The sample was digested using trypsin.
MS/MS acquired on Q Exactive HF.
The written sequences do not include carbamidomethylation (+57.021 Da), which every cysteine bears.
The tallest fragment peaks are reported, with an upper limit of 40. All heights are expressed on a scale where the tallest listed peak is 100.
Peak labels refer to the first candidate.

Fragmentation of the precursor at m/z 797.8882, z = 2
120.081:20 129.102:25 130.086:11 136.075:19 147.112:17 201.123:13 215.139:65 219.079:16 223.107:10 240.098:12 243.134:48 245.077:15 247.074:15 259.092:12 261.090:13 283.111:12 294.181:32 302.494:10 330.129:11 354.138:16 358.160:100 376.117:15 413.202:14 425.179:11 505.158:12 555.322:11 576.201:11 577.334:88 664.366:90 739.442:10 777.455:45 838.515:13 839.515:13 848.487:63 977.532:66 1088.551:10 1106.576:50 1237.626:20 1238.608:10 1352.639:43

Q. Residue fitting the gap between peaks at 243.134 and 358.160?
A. Here the gap is 115.026, a match for aspartate (D) with its residue mass of 115.027.

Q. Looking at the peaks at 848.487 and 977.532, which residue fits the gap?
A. The peaks are 129.045 apart, matching glutamine (Q) with deamidation with residue mass 129.043.

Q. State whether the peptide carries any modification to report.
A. Affirmative: deamidation on Q6.

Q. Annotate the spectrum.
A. y1+ = 147.112; y2+ = 294.181; y5+ = 577.334; y6+ = 664.366; y7+ = 777.455; y8+ = 848.487; y9+ = 977.532; y10+ = 1106.576; y12+ = 1352.639; b2+ = 243.134; b3+ = 358.160; y1-H2O+ = 129.102; y1-NH3+ = 130.086; a2+ = 215.139; int(LS) = 201.123; int(DM-CO) = 219.079; int(ED) = 245.077; int(DM) = 247.074; int(EQ(deam)) = 259.092; int(ME) = 261.090; int(EQ(deam)A) = 330.129; int(EDM) = 376.117; int(EDME) = 505.158; imm F = 120.081

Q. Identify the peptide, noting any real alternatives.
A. LEDMEQ(deam)ALSPSVFK
Posterior probability: 0.99
Not ruled out: none found

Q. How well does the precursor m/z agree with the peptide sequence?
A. From the calculated m/z, 797.8871, an error of +1.4 ppm follows.

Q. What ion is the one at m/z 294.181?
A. That peak, m/z 294.181, is y2+: the last 2 residues (FK), charge 1+.

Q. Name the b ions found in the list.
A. b2 and b3.